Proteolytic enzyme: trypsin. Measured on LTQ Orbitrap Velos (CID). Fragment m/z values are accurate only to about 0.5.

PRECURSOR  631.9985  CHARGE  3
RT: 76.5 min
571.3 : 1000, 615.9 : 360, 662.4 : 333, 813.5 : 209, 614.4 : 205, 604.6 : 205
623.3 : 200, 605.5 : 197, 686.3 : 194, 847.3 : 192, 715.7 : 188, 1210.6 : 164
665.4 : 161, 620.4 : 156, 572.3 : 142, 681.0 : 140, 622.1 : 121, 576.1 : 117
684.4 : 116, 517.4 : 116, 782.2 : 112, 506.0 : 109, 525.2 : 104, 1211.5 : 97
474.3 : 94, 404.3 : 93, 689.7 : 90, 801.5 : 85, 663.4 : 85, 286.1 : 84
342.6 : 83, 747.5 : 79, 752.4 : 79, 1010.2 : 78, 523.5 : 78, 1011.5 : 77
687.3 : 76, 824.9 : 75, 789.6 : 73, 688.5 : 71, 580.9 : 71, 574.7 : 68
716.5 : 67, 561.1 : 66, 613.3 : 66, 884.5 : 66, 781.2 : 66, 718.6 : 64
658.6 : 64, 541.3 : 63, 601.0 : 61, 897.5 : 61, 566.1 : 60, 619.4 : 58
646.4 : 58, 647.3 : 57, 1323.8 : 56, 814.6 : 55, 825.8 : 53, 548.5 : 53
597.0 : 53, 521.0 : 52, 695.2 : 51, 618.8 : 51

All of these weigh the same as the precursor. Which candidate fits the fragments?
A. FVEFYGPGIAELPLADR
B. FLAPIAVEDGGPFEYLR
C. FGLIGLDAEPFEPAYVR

The answer is A. Matched b and y ions: 16 for A, 3 for B and 4 for C.

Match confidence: confident
Peaks accounted for:
571.3  y5
662.4  b12 2+
813.5  y7
686.3  b5 or y13 2+
1210.6  b11
572.3  y5 isotope
684.4  y6
506.0  b9 2+
1211.5  b11 isotope
474.3  y4
286.1  y5 2+
884.5  y8
541.3  b10 2+
897.5  b8
1323.8  b12
814.6  y7 isotope